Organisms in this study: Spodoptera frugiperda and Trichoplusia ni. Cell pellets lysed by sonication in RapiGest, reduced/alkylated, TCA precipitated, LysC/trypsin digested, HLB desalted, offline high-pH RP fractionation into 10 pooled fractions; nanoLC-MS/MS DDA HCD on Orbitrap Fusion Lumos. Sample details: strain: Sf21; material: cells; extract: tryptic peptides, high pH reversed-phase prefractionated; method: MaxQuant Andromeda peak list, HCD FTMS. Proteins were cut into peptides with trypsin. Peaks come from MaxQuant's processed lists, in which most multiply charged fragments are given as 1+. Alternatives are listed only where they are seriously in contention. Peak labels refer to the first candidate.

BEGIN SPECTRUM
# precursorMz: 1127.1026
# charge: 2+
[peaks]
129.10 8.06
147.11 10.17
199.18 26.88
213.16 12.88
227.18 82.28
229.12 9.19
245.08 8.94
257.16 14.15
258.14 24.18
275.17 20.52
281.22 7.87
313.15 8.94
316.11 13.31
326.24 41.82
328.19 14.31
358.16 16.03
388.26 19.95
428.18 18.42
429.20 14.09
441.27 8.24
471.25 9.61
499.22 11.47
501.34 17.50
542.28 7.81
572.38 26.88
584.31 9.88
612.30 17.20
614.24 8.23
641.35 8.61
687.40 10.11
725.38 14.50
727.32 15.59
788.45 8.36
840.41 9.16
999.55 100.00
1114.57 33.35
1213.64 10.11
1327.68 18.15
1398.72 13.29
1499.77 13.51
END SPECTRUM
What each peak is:
mz,ion
147.11,y1
275.17,y2
388.26,y3
501.34,y4
572.38,y5
687.40,y6
788.45,y7
999.55,y9
1114.57,y10
1213.64,y11
1327.68,y12
1398.72,y13
1499.77,y14
227.18,b2
326.24,b3
129.10,y1-18
257.16,y2-18
258.14,y2-17
199.18,a2
213.16,int LV
229.12,int LD
245.08,int DE
313.15,int PNT
316.11,int DEA
328.19,int VLD
358.16,int LDE
428.18,int DPNT
429.20,int LDEA
441.27,int LVLD
499.22,int PNTDA
612.30,int PNTDAL
Putative IDs:
#1 LLVLDEATANVDPNTDALIQK [firm]
Modifications: none | Formula: C98H165N25O35 | Calculated mass: 2252.1900 Da | Precursor mass error: +0.3 ppm | Explained intensity: 88% | Cleavages seen: 15 of 20 | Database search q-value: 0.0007 | Order not fixed by the main ion series: L4-A7, P13-N14